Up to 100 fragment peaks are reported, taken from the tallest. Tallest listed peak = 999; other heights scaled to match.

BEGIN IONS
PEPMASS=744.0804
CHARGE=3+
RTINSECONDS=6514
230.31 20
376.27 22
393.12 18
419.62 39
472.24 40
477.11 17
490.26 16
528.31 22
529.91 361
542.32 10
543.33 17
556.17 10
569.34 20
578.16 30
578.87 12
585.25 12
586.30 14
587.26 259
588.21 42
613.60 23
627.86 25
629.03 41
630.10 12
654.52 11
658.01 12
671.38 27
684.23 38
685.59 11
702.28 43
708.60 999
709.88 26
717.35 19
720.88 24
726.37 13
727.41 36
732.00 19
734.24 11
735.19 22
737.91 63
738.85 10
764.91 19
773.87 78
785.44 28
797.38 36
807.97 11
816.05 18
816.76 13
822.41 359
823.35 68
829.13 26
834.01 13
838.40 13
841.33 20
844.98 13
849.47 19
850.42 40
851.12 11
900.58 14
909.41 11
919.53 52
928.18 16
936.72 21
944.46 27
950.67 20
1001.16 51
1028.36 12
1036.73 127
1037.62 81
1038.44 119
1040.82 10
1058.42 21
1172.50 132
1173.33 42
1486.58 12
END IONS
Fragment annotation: 376.27: y1; 702.28: y4; 1058.42: y7; 529.91: y7++; 773.87: y11++; 684.23: b3; 797.38: b4; 944.46: b5; 1172.50: b7; 822.41: b11++; 472.24: y2-H2O; 528.31: a2; 587.26: y3 or y8++; 708.60: y10-H2O++ or y10-NH3++; 1173.33: b7 iso1
Peptide call: (tmt)-YYQLFLDSLRDPNK(tmt) (confidence 0.99)
Mods: a TMT 6/10/11-plex tag on the N-terminus and a TMT 6/10/11-plex tag on K14
Molecular formula: C98[13C]8H162N22[15N]2O28
Calculated mass: 2229.2199 Da
Precursor error: -0.3 ppm
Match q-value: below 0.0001
Source protein: KIF-binding protein (Kifbp, Q6ZPU9)
Location: 512-525
Taxon: Mus musculus
Precursor neutral mass: 2229.219 Da
Stretches of unproven order: Y1-Q3, L6-D7, S8-R10, P12-N13

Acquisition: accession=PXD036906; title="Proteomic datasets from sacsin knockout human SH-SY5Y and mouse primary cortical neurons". Organism(s): Mus musculus. Digestion: trypsin. Peptides were fragmented with CID. Fragment masses are of low resolution, good to about 0.5 m/z.